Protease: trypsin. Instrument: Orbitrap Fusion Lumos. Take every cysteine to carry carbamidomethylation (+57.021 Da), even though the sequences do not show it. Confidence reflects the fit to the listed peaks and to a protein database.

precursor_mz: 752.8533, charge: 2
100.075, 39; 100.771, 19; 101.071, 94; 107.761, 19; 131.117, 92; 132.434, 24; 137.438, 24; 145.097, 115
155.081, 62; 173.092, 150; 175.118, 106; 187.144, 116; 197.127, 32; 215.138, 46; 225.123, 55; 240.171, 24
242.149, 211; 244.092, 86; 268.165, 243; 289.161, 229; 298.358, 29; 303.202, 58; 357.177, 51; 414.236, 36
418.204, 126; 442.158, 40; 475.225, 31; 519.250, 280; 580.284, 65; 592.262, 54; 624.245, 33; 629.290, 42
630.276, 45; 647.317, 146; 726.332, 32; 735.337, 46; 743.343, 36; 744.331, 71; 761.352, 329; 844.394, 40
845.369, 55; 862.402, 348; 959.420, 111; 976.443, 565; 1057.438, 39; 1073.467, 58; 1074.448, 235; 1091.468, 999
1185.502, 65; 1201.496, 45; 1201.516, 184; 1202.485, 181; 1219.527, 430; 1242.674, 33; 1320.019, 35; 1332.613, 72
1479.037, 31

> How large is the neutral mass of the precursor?
Multiplying (m/z − 1.00728) by 2 gives a neutral mass of 1503.692 Da.

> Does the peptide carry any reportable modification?
None to report.

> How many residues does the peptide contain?
13 residues in total.

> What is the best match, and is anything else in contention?
ATLQDNTNQTENR (very strong, 99%)

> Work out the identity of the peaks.
imm(Q) = 101.071; a2 = 145.097; b2-H2O = 155.081; b2 = 173.092; y1 = 175.118; internal-TL-CO = 187.144; internal-TL-H2O = 197.127; internal-TL = 215.138; internal-LQ = 242.149; internal-QD = 244.092; b3-H2O = 268.165; y2 = 289.161; internal-LQD = 357.177; b4 = 414.236; y3 = 418.204; y4 = 519.250; y6-H2O = 743.343; y6 = 761.352; y7-H2O = 844.394; y7-NH3 = 845.369; y7 = 862.402; y8-NH3 = 959.420; y8 = 976.443; y9-H2O = 1073.467; y9-NH3 = 1074.448; y9 = 1091.468; y10-H2O = 1201.516; y10 = 1219.527; y11 = 1332.613

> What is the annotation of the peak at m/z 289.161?
m/z 289.161 represents y2, namely the last 2 residues (NR), charge 1+.

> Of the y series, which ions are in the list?
y1, y2, y3, y4, y6, y7, y8, y9, y10 and y11.